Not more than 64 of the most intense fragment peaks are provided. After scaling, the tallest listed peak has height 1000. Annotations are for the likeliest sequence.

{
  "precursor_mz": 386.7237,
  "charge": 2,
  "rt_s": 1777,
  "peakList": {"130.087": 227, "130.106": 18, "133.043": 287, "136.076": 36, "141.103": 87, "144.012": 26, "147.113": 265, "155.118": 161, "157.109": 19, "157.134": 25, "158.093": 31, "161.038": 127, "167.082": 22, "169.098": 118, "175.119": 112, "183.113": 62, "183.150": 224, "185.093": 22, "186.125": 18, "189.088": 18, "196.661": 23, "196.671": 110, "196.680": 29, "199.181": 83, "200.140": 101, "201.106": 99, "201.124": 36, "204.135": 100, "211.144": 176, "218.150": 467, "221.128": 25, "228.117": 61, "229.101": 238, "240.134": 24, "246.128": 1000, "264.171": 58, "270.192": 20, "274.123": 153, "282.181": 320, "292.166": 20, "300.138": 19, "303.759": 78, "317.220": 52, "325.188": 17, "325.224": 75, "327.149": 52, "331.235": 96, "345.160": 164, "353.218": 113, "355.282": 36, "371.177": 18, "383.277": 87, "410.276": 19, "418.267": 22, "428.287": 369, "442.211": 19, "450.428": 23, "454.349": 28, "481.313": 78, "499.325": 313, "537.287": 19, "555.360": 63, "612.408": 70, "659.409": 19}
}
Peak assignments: 147.11 is y1 +K | 331.24 is y3 +AL | 428.29 is y4 +P | 499.33 is y5 +A | 274.12 is b3 +MAA | 345.16 is b4 +A | 442.21 is b5 +P | 130.09 is y1-NH3 | 410.28 is y4-H2O | 327.15 is b4-H2O | 246.13 is a3 | 240.13 is internal AAP | 282.18 is internal PAL | 353.22 is internal APAL
Sequences that fit: {"MAAAPALK": 0.85, "MAAAPLAK": 0.10}
These differ by one swap of neighbours.
Mods: none | Formula: C34H61N9O9S | Theoretical neutral mass: 771.4313 Da | Matched intensity: 45% | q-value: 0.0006 | Protein: alpha-mannosidase (MAN2C1, F6YTG8) | Species: Equus caballus | Measured neutral mass: 771.433 Da

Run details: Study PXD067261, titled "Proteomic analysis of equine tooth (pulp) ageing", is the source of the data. The sample was sourced from Equus caballus. Recorded for this sample: material: dental pulp of cheek tooth; extract: guanidine hydrochloride extract. The digest was prepared with trypsin. For these measurements the instrument was Q Exactive HF.